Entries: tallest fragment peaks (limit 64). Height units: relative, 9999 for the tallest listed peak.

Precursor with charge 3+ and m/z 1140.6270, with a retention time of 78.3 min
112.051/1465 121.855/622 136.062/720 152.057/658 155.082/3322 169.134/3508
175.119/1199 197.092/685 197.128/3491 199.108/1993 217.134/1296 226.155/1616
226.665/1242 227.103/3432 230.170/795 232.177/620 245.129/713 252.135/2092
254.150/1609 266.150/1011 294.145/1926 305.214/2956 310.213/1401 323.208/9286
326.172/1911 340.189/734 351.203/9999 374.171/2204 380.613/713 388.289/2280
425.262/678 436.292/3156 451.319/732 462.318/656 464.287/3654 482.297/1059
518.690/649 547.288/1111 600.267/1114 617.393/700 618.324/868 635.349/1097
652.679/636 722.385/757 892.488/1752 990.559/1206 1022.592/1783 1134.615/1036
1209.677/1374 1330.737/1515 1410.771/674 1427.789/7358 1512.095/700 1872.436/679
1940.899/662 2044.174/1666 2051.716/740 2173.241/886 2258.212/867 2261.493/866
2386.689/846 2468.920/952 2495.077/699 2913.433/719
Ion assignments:
175.12	y1 +R
635.35	y5
722.39	y6 +S
892.49	y8 +GL
1134.62	y10 +IE
1330.74	y12 +PV
1427.79	y13 +P
2044.17	y16 +PSK(tmtpro)
1022.59	y16 2+
618.32	y5-NH3
1410.77	y13-NH3
197.09	b2-H2O
294.15	b3-H2O
547.29	b6-H2O
252.14	int. PGP
254.15	int. GPV
310.21	int. PVI
326.17	int. PEV
340.19	int. IPE
351.20	int. PGPV
374.17	int. PFE
464.29	int. PGPVI
617.39	int. PSK(tmtpro)
990.56	int. PFEPSK(tmtpro)
305.21	tag ion
Putative peptide: (ac)-ATPGPVIPEVPFEPSK(tmtpro)PPVIEGLSPTVYR
How sure: 90%
Modifications: acetylation on the N-terminus and a TMTpro tag on K16
Chemical formula: C154[13C]7H252N34[15N]2O45
Explained intensity: 47%
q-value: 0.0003
Protein's organism: Homo sapiens
Precursor neutral mass: 3418.859 Da
Residues the ladder does not order: A1-E13, P14-K16, P18-V19, I20-E21, G22-L23, P25-Y28

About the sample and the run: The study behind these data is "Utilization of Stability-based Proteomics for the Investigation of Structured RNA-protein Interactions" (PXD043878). Sample: Homo sapiens. Protease for the digest: trypsin. Spectra from Orbitrap Exploris 480, fragmentation method HCD.